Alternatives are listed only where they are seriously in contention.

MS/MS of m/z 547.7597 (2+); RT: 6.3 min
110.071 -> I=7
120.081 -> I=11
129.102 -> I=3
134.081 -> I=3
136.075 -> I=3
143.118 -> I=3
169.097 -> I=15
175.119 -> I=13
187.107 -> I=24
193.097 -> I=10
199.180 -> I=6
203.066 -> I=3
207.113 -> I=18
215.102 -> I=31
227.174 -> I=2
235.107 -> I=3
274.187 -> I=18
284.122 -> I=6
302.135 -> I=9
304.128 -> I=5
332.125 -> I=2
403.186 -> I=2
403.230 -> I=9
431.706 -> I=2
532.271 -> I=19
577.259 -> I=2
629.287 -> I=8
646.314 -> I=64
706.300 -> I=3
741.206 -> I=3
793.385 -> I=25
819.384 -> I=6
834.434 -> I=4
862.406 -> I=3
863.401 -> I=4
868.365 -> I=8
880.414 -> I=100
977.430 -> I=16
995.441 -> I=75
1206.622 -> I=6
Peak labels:
- 120.08: imm F
- 175.12: y1
- 187.11: a2
- 203.07: internal-DS
- 207.11: internal-SF-CO
- 215.10: b2
- 235.11: internal-SF
- 274.19: y2
- 284.12: b3-H2O
- 302.14: b3
- 403.23: y3
- 431.71: y7-H2O^2+
- 532.27: y4
- 629.29: y5-NH3
- 646.31: y5
- 793.39: y6
- 862.41: y7-H2O
- 880.41: y7
- 977.43: y8-H2O
- 995.44: y8
Putative IDs:
1. VDSFNEEVR, 99%
Modified residues: none | Calculated mass: 1093.5040 Da | Mass error: +0.8 ppm | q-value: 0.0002 | Order not fixed by the main ion series: none

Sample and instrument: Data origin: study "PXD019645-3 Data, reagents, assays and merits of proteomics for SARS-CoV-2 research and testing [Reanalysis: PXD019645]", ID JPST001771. Recorded for this sample: material: cells. Proteins were subjected to digestion with trypsin. The experiment used Orbitrap Fusion Lumos as its mass spectrometer.